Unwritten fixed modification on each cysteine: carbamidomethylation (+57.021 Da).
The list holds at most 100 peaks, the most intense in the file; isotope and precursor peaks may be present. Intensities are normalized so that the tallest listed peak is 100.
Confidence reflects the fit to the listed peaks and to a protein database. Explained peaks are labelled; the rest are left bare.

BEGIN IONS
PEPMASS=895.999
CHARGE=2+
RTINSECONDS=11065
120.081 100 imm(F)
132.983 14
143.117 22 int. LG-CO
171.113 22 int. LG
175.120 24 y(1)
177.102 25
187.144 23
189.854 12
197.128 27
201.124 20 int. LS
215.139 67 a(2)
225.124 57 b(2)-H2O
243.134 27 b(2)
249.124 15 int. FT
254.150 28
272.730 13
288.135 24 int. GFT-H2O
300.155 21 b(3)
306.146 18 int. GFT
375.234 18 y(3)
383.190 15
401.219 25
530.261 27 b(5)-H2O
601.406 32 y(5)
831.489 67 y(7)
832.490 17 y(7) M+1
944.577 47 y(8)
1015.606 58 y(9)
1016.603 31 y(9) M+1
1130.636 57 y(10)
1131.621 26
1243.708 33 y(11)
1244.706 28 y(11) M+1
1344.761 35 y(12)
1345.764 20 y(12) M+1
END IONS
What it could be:
1. ELGFTLDAITELLSIR [0.99]
Modifications: none; Elemental formula: C81H135N19O26; Calculated mass: 1789.9826 Da; Backbone bonds with an ion: 11 of 15; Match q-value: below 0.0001; Taxon: Proteus mirabilis

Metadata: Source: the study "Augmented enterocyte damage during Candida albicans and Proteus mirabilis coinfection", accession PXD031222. The study's record names Candida albicans and Proteus mirabilis HI4320. The protease here was trypsin. The instrument used was Q Exactive HF.